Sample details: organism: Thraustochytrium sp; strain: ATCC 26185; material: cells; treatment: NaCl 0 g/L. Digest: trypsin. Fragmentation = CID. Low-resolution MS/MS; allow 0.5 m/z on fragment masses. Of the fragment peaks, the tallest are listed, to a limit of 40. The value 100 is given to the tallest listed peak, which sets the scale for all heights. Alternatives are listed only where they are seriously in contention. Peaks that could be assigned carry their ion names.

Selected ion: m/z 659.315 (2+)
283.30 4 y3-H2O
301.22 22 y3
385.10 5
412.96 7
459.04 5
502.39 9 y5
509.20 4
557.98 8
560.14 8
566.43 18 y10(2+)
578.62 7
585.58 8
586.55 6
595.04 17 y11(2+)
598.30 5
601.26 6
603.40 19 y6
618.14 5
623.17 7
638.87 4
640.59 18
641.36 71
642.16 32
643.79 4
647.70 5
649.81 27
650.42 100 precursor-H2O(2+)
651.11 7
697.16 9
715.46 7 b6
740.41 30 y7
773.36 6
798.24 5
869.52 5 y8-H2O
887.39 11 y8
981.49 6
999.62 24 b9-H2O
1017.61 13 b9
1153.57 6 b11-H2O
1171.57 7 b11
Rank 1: EGPFFHTSNPGK
Match probability: 99%
Other possibilities: nothing close
PTMs: none; Calculated monoisotopic mass: 1316.6149 Da; Explained intensity: 52%; Backbone bonds with an ion: 8 of 11; Order not fixed by the main ion series: P3-F4, S8-N9, P10-G11